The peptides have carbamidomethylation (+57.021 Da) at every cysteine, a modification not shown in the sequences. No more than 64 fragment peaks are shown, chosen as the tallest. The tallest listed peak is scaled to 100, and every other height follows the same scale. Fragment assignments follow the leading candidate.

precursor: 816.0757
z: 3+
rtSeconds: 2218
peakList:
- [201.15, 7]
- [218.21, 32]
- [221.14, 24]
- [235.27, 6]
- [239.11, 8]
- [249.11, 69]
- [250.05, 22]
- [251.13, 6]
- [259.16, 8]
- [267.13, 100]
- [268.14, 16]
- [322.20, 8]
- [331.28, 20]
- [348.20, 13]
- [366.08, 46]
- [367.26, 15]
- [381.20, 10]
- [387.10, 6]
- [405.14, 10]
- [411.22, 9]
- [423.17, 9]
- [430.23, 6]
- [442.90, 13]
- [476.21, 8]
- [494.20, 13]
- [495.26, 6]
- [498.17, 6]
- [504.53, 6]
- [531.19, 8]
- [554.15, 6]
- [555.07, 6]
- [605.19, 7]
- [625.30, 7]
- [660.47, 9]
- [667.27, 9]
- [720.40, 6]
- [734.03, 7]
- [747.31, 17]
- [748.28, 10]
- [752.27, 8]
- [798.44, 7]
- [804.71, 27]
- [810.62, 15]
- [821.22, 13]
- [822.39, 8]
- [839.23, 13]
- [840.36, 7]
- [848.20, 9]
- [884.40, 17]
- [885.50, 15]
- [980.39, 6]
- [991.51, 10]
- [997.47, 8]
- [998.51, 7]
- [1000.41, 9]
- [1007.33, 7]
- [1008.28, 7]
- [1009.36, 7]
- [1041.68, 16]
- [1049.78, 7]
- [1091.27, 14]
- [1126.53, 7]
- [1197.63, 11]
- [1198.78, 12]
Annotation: y2 +AK 218.21; y3 +I 331.28; y4 +V 430.23; y5 +T 531.19; y6 +E 660.47; y7 +S 747.31; y8 +H 884.40; y9 +L 997.47; y10 +E 1126.53; y11 +A 1197.63; y13++ +LE 720.40; y15++ +PA 804.71; y16++ +S 848.20; b2 +EH 267.13; b3 +V 366.08; b4 +G 423.17; b5 +A 494.20; b7 +EE 752.27; b8 +S 839.23; b10 +PA 1007.33; b12++ +LE 625.30; y2-NH3 201.15; b2-H2O 249.11; b3-H2O 348.20; b4-H2O 405.14; b5-H2O 476.21; b6-H2O 605.19; b8-H2O 821.22; a2 239.11; y8++ or y12+++ 442.90; b3 M+1 367.26; y7 M+1 748.28; b8-H2O M+1 822.39; b8 M+1 840.36
Shortlist:
- EHVGAEESPALEAELHSETVIAK	99%
Modifications: none
Precursor error: +1.2 ppm
Matched intensity: 66%
Protein's organism: Bacillus subtilis
Neutral mass: 2445.205 Da

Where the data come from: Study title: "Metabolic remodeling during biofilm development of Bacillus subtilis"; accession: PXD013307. This one is from Bacillus subtilis subsp. subtilis NCIB 3610 = ATCC 6051 = DSM 10. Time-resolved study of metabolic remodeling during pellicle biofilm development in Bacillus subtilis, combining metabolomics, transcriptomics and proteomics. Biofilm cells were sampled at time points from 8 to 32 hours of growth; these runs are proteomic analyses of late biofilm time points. Sample details: strain: NCIB 3610; material: pellicle biofilm cells; time: 32 h. Protein cleavage by trypsin. Which fragmentation method? HCD. The fragment scans are low resolution (about ±0.5 m/z).